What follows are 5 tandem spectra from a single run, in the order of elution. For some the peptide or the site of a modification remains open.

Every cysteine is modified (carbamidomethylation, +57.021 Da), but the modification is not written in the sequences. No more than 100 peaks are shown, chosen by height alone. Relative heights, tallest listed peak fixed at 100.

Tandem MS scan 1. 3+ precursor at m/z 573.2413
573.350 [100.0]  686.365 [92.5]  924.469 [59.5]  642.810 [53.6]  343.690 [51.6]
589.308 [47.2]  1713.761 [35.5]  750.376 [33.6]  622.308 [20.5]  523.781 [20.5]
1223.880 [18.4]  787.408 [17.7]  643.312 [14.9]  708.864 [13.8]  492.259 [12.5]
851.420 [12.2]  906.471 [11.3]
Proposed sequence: DGYGS(ph)PHHTPPYGPR
Certainty: 90%
Competing matches: nothing close
Chemical formula: C73H101N22O25P; Intensity explained: 59%; Source protein: M-phase-specific PLK1-interacting protein (MPLKIP, Q8TAP9); Location: 43-57; Order not fixed by the main ion series: D1-H7, Y12-R15
Assignments:
686.365  y(6)
924.469  y(8)
642.810  y(12)-H3PO4^2
343.690  y(6)^2
589.308  y(5)
787.408  y(7)
643.312  y(12)-H3PO4^2+i
492.259  y(4)
906.471  y(8)-H2O

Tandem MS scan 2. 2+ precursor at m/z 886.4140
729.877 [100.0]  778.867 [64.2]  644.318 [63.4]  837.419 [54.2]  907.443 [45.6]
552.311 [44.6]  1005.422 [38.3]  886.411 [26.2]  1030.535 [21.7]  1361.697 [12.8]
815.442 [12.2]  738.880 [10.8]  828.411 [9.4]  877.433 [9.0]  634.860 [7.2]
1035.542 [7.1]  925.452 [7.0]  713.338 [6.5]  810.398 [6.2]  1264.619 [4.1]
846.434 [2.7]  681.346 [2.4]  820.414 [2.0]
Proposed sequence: TNPPTQKPPS(ph)PPMSGR
Certainty: 90%
Competing matches: nothing close
Chemical formula: C72H119N22O26PS; Intensity explained: 89%; Source protein: Abl interactor 1 (ABI1, Q8IZP0); Location: 174-189; Order not fixed by the main ion series: T1-N2, P3-K7, P8-S10, P11-R16
Assignments:
729.877  y(14)-H3PO4^2
778.867  y(14)^2
644.318  y(6)
837.419  precursor-H3PO4^2
907.443  y(9)-H3PO4
552.311  int(PPTQK)
1005.422  y(9)
886.411  precursor^2
1030.535  b(10)-H3PO4
1361.697  y(13)-H3PO4
1035.542  y(10)-H3PO4
713.338  y(7)-H3PO4
810.398  y(8)-H3PO4
846.434  b(8)-H2O
681.346  y(13)-H3PO4^2

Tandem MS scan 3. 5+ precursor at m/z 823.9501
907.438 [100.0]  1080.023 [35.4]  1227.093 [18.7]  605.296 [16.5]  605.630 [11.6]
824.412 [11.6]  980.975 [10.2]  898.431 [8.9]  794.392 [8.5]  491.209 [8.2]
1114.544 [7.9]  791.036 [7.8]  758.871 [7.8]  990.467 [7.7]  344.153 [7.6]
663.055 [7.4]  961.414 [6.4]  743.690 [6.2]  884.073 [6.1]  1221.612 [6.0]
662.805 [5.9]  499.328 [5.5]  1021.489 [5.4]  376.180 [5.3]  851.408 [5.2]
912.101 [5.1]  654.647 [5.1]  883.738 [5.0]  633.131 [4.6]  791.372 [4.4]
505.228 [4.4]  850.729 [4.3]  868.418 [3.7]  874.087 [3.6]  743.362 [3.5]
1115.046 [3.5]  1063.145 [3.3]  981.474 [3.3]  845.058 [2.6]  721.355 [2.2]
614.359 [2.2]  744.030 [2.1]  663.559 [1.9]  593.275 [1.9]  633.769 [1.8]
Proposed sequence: IFDEVMGCFSDS(ph)PPQS(ph)PTFPEAGHTSLYDEDKVPR
Certainty: 65%
Competing matches: IFDEVMGCFS(ph)DSPPQS(ph)PTFPEAGHTSLYDEDKVPR (prob. 20%)
Source protein: Acetyl-CoA carboxylase 1 (ACACA, Q13085); Location: 1248-1282
Assignments (top candidate):
907.438  y(16)^2
1080.023  y(19)^2
1227.093  y(22)-H3PO4^2
605.296  y(16)^3
605.630  y(16)^3+i
980.975  y(17)^2
898.431  y(16)-H2O^2
794.392  y(14)^2
491.209  int(FDEV)
1114.544  y(20)-H3PO4^2
758.871  y(13)^2
1221.612  y(10)
499.328  y(4)
1021.489  y(8)
376.180  b(3)
505.228  b(4)
1115.046  y(20)-H3PO4^2+i
981.474  y(17)^2+i
721.355  y(12)-H2O^2
614.359  y(5)

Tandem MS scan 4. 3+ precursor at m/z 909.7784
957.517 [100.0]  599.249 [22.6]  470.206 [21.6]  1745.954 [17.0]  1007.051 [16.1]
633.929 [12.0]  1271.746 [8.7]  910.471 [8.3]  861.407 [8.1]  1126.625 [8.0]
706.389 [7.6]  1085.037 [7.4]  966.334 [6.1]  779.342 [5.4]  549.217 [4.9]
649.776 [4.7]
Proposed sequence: (ac)-TS(ph)FQEVPLQTSNFAHVIFQNVAK
Certainty: 40%
Competing matches: (ac)-T(ph)SFQEVPLQTSNFAHVIFQNVAK (prob. 20%)
Assignments (top candidate):
957.517  y(17)^2
1007.051  y(18)^2
1126.625  y(10)
706.389  y(6)

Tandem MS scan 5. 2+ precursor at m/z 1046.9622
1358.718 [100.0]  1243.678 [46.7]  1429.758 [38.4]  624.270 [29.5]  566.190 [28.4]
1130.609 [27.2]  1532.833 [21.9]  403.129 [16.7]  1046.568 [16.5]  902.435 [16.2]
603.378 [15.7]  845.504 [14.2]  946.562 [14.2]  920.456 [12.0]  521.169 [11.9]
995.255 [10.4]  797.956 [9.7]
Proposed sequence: (ac)-MDNYADLS(ph)DTELTTLLR
Certainty: 95%
Competing matches: nothing close
Chemical formula: C85H138N21O36PS; Intensity explained: 70%; Source protein: Emerin (EMD, P50402); Location: 1-17; Order not fixed by the main ion series: M1-N3, A5-D9, E11-L12, T13-R17
Assignments:
1358.718  y(12)-H3PO4
1243.678  y(11)-H3PO4
1429.758  y(13)-H3PO4
566.190  b(4)
1130.609  y(10)-H3PO4
403.129  b(3)
603.378  y(5)
845.504  y(7)
946.562  y(8)

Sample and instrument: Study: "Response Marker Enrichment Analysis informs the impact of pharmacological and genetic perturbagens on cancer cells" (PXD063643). Sample: Homo sapiens. The sample: strain: MV4-11; material: acute myeloid leukaemia cell line cells; health: acute myeloid leukaemia; extract: phosphopeptide enrichment (TiO2). The proteins underwent trypsin digestion. Source instrument: Q Exactive.